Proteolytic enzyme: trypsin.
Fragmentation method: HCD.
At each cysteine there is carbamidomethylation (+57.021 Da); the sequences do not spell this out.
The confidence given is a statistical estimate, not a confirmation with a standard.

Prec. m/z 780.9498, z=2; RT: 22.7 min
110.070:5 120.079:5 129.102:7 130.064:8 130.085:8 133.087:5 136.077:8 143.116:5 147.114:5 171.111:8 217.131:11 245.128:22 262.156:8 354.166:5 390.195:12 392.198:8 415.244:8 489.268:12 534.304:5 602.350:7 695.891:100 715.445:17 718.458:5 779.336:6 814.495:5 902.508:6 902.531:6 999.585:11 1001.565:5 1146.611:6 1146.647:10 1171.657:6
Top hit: GLPFFGQVLLVNEK [99%]
Mods: none; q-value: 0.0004; Order not shown by the fragments: G1-L2, P3-F4, G6-Q7, N12-E13
Annotated peaks:
110.070 5 none
120.079 5 immonium F
129.102 7 y1-H2O
130.064 8 none
130.085 8 y1-NH3
133.087 5 none
136.077 8 none
143.116 5 a2
147.114 5 y1
171.111 8 b2
217.131 11 internal PF-CO
245.128 22 internal PF
262.156 8 none
354.166 5 none
390.195 12 y3
392.198 8 internal PFF
415.244 8 none
489.268 12 y4
534.304 5 none
602.350 7 y5
695.891 100 y12²⁺
715.445 17 y6
718.458 5 none
779.336 6 none
814.495 5 y7
902.508 6 none
902.531 6 none
999.585 11 y9
1001.565 5 none
1146.611 6 none
1146.647 10 y10
1171.657 6 none